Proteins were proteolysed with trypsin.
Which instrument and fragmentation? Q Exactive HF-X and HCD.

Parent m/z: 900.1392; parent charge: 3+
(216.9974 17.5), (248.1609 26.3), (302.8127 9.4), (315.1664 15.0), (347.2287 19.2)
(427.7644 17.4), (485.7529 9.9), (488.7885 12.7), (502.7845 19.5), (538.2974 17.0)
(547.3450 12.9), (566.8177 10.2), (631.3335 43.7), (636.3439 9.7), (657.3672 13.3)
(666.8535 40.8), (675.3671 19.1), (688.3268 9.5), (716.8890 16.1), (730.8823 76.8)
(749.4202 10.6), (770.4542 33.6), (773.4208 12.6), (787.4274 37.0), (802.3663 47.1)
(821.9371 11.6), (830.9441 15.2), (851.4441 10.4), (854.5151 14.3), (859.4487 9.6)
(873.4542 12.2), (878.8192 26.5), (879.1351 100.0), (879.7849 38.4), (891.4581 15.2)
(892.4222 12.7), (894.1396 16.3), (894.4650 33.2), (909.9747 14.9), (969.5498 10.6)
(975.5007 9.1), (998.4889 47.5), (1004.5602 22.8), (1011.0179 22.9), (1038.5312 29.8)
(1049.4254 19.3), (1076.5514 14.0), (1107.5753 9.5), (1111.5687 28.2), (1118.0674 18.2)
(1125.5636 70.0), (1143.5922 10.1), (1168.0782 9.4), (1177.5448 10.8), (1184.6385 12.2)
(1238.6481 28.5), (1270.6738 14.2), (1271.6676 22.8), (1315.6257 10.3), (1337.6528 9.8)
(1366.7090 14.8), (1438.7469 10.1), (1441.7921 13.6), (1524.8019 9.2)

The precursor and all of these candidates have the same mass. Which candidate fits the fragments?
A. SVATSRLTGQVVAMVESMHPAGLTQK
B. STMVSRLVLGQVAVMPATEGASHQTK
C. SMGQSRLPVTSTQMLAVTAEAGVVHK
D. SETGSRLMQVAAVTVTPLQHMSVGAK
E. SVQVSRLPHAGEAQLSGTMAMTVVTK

Answer: E

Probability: 0.99
Fragment matches: 730.8823 b14²⁺ | 1125.5636 y11 | 631.3335 b12²⁺ | 666.8535 b13²⁺ | 787.4274 b15²⁺ | 770.4542 b7 | 894.4650 parent-NH3³⁺ | 1038.5312 y10 | 1238.6481 y12 | 248.1609 y2 | 1011.0179 b20²⁺ | 1004.5602 b9 | 502.7845 b9²⁺ | 347.2287 y3 | 1118.0674 b22-H2O²⁺ | 538.2974 b10²⁺ | 894.1396 parent-H2O³⁺ | 830.9441 b16²⁺ | 315.1664 b3 | 909.9747 b18²⁺ | 1366.7090 y13 | 1076.5514 b21²⁺ | 657.3672 b6 | 547.3450 y5 | 821.9371 b16-H2O²⁺ | 749.4202 y7 | 566.8177 b11²⁺ | 859.4487 b17²⁺ | 1168.0782 b23-NH3²⁺ | 975.5007 b19²⁺